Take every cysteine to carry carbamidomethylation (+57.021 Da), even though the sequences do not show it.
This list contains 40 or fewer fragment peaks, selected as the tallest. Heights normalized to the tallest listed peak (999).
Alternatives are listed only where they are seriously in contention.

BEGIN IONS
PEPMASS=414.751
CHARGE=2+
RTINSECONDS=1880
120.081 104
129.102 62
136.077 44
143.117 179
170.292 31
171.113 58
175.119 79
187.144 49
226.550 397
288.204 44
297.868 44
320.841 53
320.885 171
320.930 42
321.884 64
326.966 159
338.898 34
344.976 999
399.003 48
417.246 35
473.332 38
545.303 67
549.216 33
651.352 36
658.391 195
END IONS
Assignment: AVLQELR
Confidence in the match: 98%
Mods: none; Calculated mass: 827.4865 Da; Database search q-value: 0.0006; Order not fixed by the main ion series: A1-V2
What each peak is:
  143.12 a2
  171.11 b2
  175.12 y1
  288.20 y2
  417.25 y3
  545.30 y4
  658.39 y5

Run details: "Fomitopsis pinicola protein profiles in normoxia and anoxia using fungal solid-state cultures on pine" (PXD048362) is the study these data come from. Sample: Fomitopsis pinicola. Proteins were digested with trypsin. Tandem mass spectra were obtained on Orbitrap Exploris 480.